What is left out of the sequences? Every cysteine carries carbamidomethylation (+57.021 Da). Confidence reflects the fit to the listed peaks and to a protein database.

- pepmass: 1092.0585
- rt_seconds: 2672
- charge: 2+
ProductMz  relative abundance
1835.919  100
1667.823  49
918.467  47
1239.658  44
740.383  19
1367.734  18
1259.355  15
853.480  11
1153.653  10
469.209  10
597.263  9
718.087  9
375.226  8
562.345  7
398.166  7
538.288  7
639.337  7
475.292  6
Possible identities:
* FSLPADNAQSWLLTTYLDK, 99%
Mods: none | Molecular formula: C101H151N23O31 | Monoisotopic mass: 2182.0946 Da | Residues whose order the peaks leave open: F1-L3, P4-A5, D6-A8, S10-L12, L17-K19
Labelled peaks: 375.23: y3, 398.17: int(PADN), 538.29: y4, 597.26: int(PADNAQ), 639.34: y5, 740.38: y6, 853.48: y7, 918.47: y16++, 1239.66: y10, 1367.73: y11, 1667.82: y14, 1835.92: y16

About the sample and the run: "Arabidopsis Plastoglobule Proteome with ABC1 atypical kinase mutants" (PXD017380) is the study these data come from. Sample source (organism): Arabidopsis thaliana. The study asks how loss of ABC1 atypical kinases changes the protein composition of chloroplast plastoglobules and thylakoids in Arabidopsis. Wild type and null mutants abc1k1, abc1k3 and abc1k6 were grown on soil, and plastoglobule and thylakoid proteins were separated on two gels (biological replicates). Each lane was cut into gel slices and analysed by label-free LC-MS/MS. Cleavage enzyme: trypsin. Spectrometer: Q Exactive.